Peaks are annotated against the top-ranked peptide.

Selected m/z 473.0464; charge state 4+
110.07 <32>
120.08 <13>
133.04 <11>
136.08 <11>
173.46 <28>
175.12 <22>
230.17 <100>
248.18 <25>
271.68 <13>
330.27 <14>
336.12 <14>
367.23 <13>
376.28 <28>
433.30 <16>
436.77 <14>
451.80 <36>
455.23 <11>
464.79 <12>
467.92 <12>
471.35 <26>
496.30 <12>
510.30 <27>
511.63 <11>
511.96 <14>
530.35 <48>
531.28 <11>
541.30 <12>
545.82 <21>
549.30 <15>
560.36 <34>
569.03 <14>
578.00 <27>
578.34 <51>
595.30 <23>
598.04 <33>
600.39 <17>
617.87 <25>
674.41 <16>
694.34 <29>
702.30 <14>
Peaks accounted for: 376.28 is y1 +K[TMT6plex] | 433.30 is y2 +G | 530.35 is y3 +P | 471.35 is b2 +K[TMT6plex]L | 600.39 is b3 +E | 330.27 is a1 | 133.04 is Imm-C(cam) | 230.17 is tag ion
Best match: K[TMT6plex]LEC[Carbamidomethyl]LK[TMT6plex]EPGK[TMT6plex]
Conf.: 30%
Other possibilities: [TMT6plex]-KLEC[Carbamidomethyl]LK[TMT6plex]EPGK[TMT6plex] - 15%
Measured neutral mass: 1888.156 Da

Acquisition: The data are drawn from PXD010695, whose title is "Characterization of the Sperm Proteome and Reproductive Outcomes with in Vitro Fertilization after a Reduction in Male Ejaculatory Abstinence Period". The sample was sourced from Homo sapiens. Recorded for this sample: material: sperm from semen; clinical group: normal. The protease here was trypsin. These are HCD spectra acquired on Orbitrap Fusion.